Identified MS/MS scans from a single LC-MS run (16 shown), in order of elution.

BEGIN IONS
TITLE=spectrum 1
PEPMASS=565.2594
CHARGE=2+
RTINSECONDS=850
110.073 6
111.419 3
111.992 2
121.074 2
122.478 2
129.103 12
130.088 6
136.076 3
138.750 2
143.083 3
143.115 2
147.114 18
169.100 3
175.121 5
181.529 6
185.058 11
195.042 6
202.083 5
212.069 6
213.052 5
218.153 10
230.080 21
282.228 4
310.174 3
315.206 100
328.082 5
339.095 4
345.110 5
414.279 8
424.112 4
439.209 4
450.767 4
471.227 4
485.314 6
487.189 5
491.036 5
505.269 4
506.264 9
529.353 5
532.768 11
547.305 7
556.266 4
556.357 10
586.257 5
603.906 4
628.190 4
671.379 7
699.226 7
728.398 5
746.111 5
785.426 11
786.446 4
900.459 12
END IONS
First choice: DNDGGDAAVPAK
How sure: high
Fragment ions: 129.103 [y1-H2O]; 130.088 [y1-NH3]; 143.083 [int. AA]; 147.114 [y1]; 169.100 [int. PA]; 202.083 [a2]; 212.069 [b2-H2O]; 213.052 [b2-NH3]; 218.153 [y2]; 230.080 [b2]; 315.206 [y3]; 328.082 [b3-NH3]; 345.110 [b3]; 414.279 [y4]; 485.314 [y5]; 556.266 [precursor-H2O^2]; 556.357 [y6]; 628.190 [b7-NH3]; 671.379 [y7]; 699.226 [b8-NH3]; 728.398 [y8]; 785.426 [y9]; 900.459 [y10]

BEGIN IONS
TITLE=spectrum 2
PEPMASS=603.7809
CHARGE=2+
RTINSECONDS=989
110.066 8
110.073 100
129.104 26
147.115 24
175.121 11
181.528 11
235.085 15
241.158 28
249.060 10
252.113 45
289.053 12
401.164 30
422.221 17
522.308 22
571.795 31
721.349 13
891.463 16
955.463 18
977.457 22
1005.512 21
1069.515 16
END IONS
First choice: HNAVFM(ox)ENTK
How sure: fairly high
Fragment ions: 110.073 [imm. H]; 129.104 [y1-H2O]; 147.115 [y1]; 235.085 [b2-NH3]; 252.113 [b2]; 422.221 [b4]; 571.795 [precursor-CH4SO^2]; 955.463 [y8]; 1005.512 [y9-CH4SO]; 1069.515 [y9]

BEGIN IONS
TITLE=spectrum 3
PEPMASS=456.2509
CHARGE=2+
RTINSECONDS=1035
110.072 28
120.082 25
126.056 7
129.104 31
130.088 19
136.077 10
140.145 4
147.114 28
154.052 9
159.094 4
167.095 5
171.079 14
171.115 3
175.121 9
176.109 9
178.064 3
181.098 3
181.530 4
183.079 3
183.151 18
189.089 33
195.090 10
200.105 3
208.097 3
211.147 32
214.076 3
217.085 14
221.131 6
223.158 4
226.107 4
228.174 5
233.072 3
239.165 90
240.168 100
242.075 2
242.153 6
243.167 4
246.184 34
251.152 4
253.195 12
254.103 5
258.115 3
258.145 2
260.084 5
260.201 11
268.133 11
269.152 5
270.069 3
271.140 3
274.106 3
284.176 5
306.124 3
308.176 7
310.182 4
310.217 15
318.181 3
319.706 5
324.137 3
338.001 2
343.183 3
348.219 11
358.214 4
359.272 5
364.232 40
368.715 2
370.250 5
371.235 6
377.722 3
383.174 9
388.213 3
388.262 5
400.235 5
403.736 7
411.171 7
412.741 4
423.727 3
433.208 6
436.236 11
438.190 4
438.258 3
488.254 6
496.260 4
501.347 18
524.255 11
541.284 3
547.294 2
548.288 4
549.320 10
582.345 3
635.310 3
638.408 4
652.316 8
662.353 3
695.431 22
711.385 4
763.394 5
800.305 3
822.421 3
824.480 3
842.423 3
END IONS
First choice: SEGHLQLK
How sure: high
Fragment ions: 110.072 [imm. H]; 129.104 [y1-H2O]; 130.088 [y1-NH3]; 147.114 [y1]; 189.089 [a2]; 217.085 [b2]; 260.201 [y2]; 274.106 [b3]; 306.124 [int. EGH-H2O]; 308.176 [int. GHL]; 319.706 [y5^2]; 324.137 [int. EGH]; 348.219 [y6^2]; 370.250 [y3-H2O]; 371.235 [y3-NH3]; 383.174 [a4]; 388.262 [y3]; 403.736 [y7-H2O^2]; 411.171 [b4]; 412.741 [y7^2]; 436.236 [int. GHLQ]; 496.260 [a5]; 501.347 [y4]; 524.255 [b5]; 638.408 [y5]; 652.316 [b6]; 695.431 [y6]; 824.480 [y7]

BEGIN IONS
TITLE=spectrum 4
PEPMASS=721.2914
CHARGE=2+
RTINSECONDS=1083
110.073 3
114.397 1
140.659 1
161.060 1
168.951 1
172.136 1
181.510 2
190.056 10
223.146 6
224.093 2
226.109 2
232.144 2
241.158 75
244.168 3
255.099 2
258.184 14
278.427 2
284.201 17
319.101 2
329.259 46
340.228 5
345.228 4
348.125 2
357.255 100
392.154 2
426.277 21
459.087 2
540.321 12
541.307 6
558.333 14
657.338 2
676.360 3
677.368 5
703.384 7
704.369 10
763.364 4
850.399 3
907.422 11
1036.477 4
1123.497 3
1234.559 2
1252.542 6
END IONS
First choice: (ac)-M(ox)ESEGSSSEDIGR
How sure: fairly high
Fragment ions: 190.056 [b1]; 232.144 [y2]; 255.099 [b2-CH4SO]; 319.101 [b2]; 345.228 [y3]; 763.364 [y7]; 850.399 [y8]; 907.422 [y9]; 1123.497 [y11]; 1252.542 [y12]

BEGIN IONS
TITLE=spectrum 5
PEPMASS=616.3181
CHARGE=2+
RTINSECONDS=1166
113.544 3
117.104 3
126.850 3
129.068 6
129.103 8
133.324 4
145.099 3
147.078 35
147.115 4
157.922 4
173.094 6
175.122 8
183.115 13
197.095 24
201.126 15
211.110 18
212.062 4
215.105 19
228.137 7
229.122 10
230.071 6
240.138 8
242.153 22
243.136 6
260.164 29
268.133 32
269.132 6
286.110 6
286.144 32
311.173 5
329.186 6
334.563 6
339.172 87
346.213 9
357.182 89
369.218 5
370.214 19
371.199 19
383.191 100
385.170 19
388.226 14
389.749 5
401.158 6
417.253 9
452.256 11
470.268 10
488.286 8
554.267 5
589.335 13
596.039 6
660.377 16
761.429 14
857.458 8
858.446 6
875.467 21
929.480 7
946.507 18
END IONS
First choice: (ac)-ATAANTATAAGAAK
How sure: high
Fragment ions: 129.068 [int. AG]; 129.103 [y1-H2O]; 145.099 [int. TA-CO]; 147.115 [y1]; 173.094 [int. TA]; 197.095 [b2-H2O]; 201.126 [y2-NH3]; 215.105 [b2]; 268.133 [b3-H2O]; 286.144 [b3]; 329.186 [y4-NH3]; 339.172 [b4-H2O]; 346.213 [y4]; 357.182 [b4]; 417.253 [y5]; 488.286 [y6]; 554.267 [b6-H2O]; 589.335 [y7]; 660.377 [y8]; 761.429 [y9]; 857.458 [y10-H2O]; 858.446 [y10-NH3]; 875.467 [y10]; 929.480 [y11-NH3]; 946.507 [y11]

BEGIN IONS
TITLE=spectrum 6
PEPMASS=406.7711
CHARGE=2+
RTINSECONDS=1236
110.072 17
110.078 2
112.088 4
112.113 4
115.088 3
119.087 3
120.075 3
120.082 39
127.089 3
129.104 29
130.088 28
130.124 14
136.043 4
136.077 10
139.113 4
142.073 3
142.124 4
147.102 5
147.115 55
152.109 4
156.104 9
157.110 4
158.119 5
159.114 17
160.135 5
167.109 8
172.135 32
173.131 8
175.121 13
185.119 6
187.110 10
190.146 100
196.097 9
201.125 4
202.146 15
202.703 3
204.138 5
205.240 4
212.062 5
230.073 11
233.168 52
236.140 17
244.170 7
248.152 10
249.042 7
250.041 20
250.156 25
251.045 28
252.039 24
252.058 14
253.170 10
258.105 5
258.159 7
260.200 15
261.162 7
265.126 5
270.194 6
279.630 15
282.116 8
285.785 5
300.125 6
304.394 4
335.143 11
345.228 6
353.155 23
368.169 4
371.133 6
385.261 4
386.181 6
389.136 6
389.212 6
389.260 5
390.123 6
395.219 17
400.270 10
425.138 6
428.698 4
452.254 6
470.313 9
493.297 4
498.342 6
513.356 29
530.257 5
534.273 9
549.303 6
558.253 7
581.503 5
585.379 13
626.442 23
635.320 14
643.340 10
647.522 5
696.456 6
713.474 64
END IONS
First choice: VSLIRPK
How sure: high
Fragment ions: 112.088 [imm. R-NH3]; 129.104 [y1-H2O]; 130.088 [y1-NH3]; 147.115 [y1]; 159.114 [a2]; 187.110 [b2]; 244.170 [y2]; 400.270 [y3]; 470.313 [int. SLIR]; 513.356 [y4]; 626.442 [y5]; 713.474 [y6]

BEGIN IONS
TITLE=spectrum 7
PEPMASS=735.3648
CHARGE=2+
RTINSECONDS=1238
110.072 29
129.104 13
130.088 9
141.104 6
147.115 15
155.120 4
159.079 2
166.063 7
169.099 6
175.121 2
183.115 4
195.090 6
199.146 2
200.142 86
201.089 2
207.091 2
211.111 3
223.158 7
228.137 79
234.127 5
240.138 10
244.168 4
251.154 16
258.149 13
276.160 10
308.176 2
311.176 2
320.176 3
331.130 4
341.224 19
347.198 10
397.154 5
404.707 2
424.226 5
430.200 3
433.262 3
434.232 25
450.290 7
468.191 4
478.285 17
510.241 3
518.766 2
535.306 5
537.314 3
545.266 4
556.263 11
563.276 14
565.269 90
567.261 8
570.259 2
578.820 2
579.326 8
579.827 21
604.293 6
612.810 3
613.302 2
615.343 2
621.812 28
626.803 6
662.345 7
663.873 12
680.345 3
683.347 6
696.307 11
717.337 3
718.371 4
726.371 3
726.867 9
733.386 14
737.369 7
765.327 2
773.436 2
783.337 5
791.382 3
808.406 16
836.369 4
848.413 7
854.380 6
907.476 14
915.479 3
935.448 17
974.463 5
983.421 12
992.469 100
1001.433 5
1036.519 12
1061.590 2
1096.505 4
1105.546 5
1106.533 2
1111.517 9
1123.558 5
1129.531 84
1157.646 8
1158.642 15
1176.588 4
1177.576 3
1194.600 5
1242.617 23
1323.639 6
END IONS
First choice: NIIHGSDAVESAEK
How sure: high
Fragment ions: 110.072 [imm. H]; 129.104 [y1-H2O]; 130.088 [y1-NH3]; 147.115 [y1]; 159.079 [int. SA]; 195.090 [int. HG]; 200.142 [a2]; 201.089 [int. AE]; 211.111 [b2-NH3]; 223.158 [int. IH-CO]; 228.137 [b2]; 251.154 [int. IH]; 258.149 [y2-H2O]; 276.160 [y2]; 308.176 [int. IHG]; 331.130 [int. GSDA]; 341.224 [b3]; 347.198 [y3]; 397.154 [int. HGSD]; 404.707 [b8^2]; 434.232 [y4]; 450.290 [a4]; 478.285 [b4]; 518.766 [b10^2]; 535.306 [b5]; 545.266 [y5-H2O]; 556.263 [y11-H2O^2]; 563.276 [y5]; 565.269 [y11^2]; 612.810 [y12-H2O^2]; 613.302 [y12-NH3^2]; 621.812 [y12^2]; 662.345 [y6]; 726.371 [precursor-H2O^2]; 726.867 [precursor-NH3^2]; 733.386 [y7]; 737.369 [b7]; 791.382 [b8-NH3]; 808.406 [b8]; 848.413 [y8]; 907.476 [b9]; 935.448 [y9]; 974.463 [y10-H2O]; 992.469 [y10]; 1036.519 [b10]; 1105.546 [b11-H2O]; 1106.533 [b11-NH3]; 1111.517 [y11-H2O]; 1123.558 [b11]; 1129.531 [y11]; 1176.588 [b12-H2O]; 1177.576 [b12-NH3]; 1194.600 [b12]; 1242.617 [y12]; 1323.639 [b13]

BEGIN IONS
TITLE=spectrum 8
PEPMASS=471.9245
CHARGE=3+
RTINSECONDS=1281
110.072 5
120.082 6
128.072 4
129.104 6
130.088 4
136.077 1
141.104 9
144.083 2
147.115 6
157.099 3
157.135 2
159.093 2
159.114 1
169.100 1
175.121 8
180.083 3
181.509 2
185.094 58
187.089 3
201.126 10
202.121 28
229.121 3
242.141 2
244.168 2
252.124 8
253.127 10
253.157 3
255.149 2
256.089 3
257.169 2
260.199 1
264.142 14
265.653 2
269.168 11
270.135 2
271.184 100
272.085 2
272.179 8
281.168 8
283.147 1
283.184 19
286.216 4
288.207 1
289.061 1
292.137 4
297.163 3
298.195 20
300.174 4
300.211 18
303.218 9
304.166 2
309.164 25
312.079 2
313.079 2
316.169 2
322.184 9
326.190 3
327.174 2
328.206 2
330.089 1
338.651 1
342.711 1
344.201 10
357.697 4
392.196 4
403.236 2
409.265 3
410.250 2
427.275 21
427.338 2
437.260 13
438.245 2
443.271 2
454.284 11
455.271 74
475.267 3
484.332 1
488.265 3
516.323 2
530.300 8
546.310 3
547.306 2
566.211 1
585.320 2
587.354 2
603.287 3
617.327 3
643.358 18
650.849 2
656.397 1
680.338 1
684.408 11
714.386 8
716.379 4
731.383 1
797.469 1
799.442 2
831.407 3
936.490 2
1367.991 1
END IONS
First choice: LGGIHHDPALVER
How sure: fairly high
Fragment ions: 110.072 [imm. H]; 175.121 [y1]; 202.121 [y3^2]; 304.166 [y2]; 342.711 [y6^2]; 403.236 [y3]; 516.323 [y4]; 585.320 [y10-NH3^2]; 587.354 [y5]; 650.849 [y12^2]; 684.408 [y6]; 799.442 [y7]; 936.490 [y8]

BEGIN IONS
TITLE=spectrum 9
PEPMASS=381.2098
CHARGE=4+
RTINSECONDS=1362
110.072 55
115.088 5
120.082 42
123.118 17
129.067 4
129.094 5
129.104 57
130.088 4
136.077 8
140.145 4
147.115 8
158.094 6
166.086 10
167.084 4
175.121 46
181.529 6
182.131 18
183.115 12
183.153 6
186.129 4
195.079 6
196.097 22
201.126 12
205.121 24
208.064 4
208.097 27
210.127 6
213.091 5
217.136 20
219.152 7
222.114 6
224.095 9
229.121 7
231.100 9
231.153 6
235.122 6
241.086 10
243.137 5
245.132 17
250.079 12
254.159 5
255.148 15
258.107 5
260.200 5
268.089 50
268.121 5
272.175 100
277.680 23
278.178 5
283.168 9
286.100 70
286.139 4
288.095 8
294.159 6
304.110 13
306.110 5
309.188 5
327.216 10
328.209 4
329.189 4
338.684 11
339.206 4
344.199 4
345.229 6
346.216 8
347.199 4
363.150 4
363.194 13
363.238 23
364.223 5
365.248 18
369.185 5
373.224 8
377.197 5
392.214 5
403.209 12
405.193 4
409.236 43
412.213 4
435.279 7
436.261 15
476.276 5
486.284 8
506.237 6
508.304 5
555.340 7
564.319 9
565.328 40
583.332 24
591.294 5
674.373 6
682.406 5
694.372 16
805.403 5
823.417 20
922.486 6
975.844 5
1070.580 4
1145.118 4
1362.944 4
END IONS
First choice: QVKPFVEEGVHPR
How sure: high
Fragment ions: 110.072 [imm. H]; 120.082 [imm. F]; 158.094 [y1-NH3]; 175.121 [y1]; 201.126 [int. VE-CO]; 205.121 [y3^2]; 210.127 [b2-H2O]; 217.136 [int. PF-CO]; 229.121 [int. VE]; 235.122 [int. HP]; 245.132 [int. PF]; 255.148 [y2-NH3]; 272.175 [y2]; 283.168 [y5^2]; 294.159 [int. GVH]; 338.684 [y6-H2O^2]; 339.206 [b3-NH3]; 344.199 [int. PFV]; 403.209 [y7-H2O^2]; 409.236 [y3]; 412.213 [y7^2]; 435.279 [b4-H2O]; 436.261 [b4-NH3]; 508.304 [y4]; 565.328 [y5]; 583.332 [b5-NH3]; 682.406 [b6-NH3]; 694.372 [y6]; 805.403 [y7-H2O]; 823.417 [y7]; 922.486 [y8]

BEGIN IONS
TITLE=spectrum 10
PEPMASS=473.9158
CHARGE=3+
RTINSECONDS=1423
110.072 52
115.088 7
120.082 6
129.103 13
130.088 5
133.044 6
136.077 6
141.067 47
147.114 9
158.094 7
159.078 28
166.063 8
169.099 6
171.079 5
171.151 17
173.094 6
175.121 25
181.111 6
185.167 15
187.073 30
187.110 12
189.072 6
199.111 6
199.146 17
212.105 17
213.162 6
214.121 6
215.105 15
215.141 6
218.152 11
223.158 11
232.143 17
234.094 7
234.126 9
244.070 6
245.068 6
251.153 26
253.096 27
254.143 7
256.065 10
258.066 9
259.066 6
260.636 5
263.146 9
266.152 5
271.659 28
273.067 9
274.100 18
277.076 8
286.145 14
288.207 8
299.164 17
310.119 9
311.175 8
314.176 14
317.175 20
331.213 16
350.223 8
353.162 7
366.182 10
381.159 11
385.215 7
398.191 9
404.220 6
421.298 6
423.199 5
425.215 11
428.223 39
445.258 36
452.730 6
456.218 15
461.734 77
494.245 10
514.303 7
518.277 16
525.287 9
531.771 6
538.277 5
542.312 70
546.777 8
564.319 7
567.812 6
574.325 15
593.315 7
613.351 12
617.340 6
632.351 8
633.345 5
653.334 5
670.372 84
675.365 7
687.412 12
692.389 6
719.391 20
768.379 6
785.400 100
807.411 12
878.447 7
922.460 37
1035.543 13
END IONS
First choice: ADVVLHDGAPNVGR
How sure: high
Fragment ions: 110.072 [imm. H]; 158.094 [y1-NH3]; 159.078 [a2]; 169.099 [int. AP]; 171.151 [int. VV-CO]; 175.121 [y1]; 185.167 [int. VL-CO]; 187.073 [b2]; 187.110 [int. DV-CO]; 199.146 [int. VV]; 212.105 [int. PN]; 213.162 [int. VL]; 214.121 [int. NV]; 215.105 [int. DV]; 223.158 [int. LH-CO]; 232.143 [y2]; 251.153 [int. LH]; 253.096 [int. HD]; 263.146 [y5-NH3^2]; 271.659 [y5^2]; 286.145 [b3]; 310.119 [int. HDG]; 311.175 [int. PNV]; 314.176 [int. DVV]; 331.213 [y3]; 350.223 [int. VLH]; 366.182 [int. LHD]; 381.159 [int. HDGA]; 385.215 [b4]; 445.258 [y4]; 452.730 [y9-H2O^2]; 461.734 [y9^2]; 518.277 [y10^2]; 525.287 [y5-NH3]; 542.312 [y5]; 567.812 [y11^2]; 613.351 [y6]; 670.372 [y7]; 768.379 [y8-NH3]; 785.400 [y8]; 807.411 [b8]; 878.447 [b9]; 922.460 [y9]; 1035.543 [y10]

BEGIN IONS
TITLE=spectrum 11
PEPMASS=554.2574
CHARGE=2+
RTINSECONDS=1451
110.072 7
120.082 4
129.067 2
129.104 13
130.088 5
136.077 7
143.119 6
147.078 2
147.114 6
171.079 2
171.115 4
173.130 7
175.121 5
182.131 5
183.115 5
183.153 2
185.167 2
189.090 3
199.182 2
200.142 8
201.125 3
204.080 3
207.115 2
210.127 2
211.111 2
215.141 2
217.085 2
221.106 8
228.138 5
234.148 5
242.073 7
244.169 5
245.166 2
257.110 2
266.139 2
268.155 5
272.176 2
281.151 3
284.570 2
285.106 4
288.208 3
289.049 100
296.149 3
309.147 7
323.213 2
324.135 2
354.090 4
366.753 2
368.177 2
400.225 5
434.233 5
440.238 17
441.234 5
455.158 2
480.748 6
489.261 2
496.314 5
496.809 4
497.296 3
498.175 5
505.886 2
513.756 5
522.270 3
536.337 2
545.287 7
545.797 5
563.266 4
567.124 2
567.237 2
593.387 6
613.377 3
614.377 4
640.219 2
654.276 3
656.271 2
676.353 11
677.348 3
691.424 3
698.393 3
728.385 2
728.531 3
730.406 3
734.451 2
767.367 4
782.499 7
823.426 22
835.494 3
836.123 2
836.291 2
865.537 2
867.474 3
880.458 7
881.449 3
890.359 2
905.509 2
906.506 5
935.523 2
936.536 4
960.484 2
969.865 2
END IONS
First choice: M(ox)HFLEQMR
How sure: fairly high
Fragment ions: 110.072 [imm. H]; 120.082 [imm. F]; 175.121 [y1]; 221.106 [b2-CH4SO]; 257.110 [a2]; 285.106 [b2]; 368.177 [b3-CH4SO]; 480.748 [y7^2]; 563.266 [y4]; 676.353 [y5]; 823.426 [y6]; 960.484 [y7]

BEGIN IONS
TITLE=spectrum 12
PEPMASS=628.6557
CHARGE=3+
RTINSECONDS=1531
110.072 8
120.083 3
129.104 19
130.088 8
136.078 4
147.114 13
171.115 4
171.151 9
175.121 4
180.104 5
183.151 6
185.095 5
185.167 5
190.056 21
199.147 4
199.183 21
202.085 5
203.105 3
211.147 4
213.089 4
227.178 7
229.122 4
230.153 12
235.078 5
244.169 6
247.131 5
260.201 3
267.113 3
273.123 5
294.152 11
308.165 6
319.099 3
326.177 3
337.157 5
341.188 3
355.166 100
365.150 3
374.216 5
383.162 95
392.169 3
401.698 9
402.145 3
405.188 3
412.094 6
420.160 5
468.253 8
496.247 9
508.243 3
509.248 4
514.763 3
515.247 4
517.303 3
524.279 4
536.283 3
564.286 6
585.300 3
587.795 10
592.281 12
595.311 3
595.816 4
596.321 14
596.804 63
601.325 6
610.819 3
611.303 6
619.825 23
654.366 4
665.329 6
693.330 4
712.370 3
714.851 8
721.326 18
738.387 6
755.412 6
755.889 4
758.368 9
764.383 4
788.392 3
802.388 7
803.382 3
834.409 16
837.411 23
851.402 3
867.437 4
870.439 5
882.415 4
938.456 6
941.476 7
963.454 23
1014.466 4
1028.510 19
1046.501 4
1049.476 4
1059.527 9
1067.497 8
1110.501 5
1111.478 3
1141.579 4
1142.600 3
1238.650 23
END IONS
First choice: IIM(ox)SGGAPLSADTHEQIK
How sure: high
Fragment ions: 110.072 [imm. H]; 129.104 [y1-H2O]; 130.088 [y1-NH3]; 147.114 [y1]; 199.183 [a2]; 202.085 [int. SGG]; 227.178 [b2]; 260.201 [y2]; 273.123 [int. SGGA]; 374.216 [b3]; 405.188 [int. IM(ox)SG]; 514.763 [y9^2]; 517.303 [y4]; 610.819 [y11-H2O^2]; 619.825 [y11^2]; 654.366 [y5]; 712.370 [y14^2]; 738.387 [y6-NH3]; 755.412 [y6]; 755.889 [y15^2]; 870.439 [y7]; 941.476 [y8]; 1028.510 [y9]; 1141.579 [y10]; 1238.650 [y11]

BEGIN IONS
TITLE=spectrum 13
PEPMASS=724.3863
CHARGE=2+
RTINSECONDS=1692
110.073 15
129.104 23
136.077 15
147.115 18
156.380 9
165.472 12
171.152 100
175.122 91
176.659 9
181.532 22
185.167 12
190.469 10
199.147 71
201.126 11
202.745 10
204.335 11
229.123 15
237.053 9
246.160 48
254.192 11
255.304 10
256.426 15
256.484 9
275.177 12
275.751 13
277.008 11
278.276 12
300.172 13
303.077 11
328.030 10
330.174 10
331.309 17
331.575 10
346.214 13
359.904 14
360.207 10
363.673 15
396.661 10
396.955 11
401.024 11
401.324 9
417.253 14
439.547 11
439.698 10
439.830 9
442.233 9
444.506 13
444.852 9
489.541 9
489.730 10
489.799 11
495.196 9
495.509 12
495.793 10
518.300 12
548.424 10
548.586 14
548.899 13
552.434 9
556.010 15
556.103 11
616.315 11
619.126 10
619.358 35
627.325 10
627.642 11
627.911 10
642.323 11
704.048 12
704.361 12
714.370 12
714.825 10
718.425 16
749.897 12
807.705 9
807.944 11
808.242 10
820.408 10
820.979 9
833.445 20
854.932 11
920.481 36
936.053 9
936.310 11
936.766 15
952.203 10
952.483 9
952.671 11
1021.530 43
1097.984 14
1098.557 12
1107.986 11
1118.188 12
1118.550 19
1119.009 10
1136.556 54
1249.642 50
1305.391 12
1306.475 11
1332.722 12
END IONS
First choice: VVIDTSDVTTAAGAK
How sure: high
Fragment ions: 129.104 [y1-H2O]; 147.115 [y1]; 171.152 [a2]; 199.147 [b2]; 201.126 [y2-NH3]; 275.177 [y3]; 346.214 [y4]; 417.253 [y5]; 518.300 [y6]; 616.315 [y13-H2O^2]; 619.358 [y7]; 718.425 [y8]; 833.445 [y9]; 920.481 [y10]; 1021.530 [y11]; 1118.550 [y12-H2O]; 1136.556 [y12]; 1249.642 [y13]

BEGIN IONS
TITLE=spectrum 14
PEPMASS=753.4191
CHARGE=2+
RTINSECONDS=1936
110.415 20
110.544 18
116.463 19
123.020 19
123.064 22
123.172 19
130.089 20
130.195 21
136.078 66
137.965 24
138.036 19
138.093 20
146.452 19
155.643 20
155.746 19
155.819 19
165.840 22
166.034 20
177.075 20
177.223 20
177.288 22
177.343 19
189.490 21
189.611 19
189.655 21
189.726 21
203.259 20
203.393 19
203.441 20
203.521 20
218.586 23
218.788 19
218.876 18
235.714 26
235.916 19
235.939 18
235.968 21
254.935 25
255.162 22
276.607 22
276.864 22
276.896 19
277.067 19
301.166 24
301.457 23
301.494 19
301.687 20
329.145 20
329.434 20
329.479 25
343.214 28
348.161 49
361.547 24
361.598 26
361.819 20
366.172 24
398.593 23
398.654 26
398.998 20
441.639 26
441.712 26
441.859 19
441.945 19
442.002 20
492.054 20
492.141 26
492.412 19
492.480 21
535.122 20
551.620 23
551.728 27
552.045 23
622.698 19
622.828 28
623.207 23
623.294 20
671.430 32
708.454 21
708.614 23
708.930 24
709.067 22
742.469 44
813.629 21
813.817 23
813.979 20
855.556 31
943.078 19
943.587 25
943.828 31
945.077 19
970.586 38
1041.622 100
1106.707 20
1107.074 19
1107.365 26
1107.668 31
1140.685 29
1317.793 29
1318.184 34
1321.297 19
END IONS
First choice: TTYVADLASLKPAR
How sure: high
Fragment ions: 136.078 [imm. Y]; 343.214 [y3]; 348.161 [b3-H2O]; 366.172 [b3]; 671.430 [y6]; 742.469 [y7]; 855.556 [y8]; 970.586 [y9]; 1041.622 [y10]; 1140.685 [y11]

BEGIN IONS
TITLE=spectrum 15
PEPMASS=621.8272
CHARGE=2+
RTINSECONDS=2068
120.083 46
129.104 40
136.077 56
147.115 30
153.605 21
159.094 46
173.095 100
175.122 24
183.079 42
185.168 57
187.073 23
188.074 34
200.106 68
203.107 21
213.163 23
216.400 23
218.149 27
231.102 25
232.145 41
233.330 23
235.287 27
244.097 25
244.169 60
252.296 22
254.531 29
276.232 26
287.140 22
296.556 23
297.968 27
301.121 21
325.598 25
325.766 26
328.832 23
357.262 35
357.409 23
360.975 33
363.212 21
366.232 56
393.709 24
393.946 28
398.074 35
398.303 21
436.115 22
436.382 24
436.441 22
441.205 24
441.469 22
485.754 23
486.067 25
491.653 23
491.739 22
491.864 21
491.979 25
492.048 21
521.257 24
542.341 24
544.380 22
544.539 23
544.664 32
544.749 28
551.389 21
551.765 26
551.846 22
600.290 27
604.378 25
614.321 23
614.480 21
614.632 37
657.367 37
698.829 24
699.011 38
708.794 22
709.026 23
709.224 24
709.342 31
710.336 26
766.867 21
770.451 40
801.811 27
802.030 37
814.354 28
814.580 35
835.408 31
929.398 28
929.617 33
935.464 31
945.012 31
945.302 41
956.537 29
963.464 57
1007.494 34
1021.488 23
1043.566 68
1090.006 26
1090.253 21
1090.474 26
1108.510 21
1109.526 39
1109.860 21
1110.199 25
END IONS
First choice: AQSWLDANLPK
How sure: fairly high
Fragment ions: 129.104 [y1-H2O]; 147.115 [y1]; 159.094 [imm. W]; 183.079 [b2-NH3]; 200.106 [b2]; 244.169 [y2]; 287.140 [b3]; 542.341 [y5]; 657.367 [y6]; 770.451 [y7]; 956.537 [y8]; 1043.566 [y9]

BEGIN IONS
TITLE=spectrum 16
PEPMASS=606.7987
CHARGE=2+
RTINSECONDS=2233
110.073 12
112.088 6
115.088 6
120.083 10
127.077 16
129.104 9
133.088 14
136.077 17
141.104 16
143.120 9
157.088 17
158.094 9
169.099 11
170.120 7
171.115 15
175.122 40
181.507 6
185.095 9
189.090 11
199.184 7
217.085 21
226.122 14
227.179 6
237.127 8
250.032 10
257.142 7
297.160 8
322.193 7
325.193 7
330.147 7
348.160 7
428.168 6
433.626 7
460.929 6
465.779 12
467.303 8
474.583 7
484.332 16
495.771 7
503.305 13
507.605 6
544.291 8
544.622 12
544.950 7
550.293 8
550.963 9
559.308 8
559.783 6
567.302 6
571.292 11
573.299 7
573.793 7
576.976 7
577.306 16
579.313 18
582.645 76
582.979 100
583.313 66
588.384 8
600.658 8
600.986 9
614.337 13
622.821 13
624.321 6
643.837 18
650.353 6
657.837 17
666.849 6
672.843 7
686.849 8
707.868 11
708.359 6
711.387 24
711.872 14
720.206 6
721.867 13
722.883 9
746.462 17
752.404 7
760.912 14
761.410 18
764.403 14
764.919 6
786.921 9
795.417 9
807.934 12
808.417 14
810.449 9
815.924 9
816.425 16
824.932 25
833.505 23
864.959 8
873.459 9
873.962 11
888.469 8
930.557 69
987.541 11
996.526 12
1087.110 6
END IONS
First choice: SEADVFIEFR
How sure: fairly high
Fragment ions: 112.088 [imm. R-NH3]; 120.083 [imm. F]; 158.094 [y1-NH3]; 175.122 [y1]; 189.090 [a2]; 217.085 [b2]; 322.193 [y2]; 711.387 [y5]; 810.449 [y6]; 996.526 [y8]

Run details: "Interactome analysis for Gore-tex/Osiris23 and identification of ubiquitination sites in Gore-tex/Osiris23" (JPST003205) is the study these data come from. The sample was obtained from Drosophila melanogaster. S2 cells transfected with HA- or Flag-tagged Gox; RIPA lysis; immunoprecipitation with antibody magnetic beads; digestion; nanoLC C18 with LTQ-Orbitrap Velos Pro (CID, experiment 1) or Orbitrap Eclipse with Aurora column (HCD, experiments 2-3), data-dependent. Conditions of this sample: strain: Schneider 2 (S2) cells; material: cultured cells; medium: Sf-900II serum-free medium. The protease here was trypsin.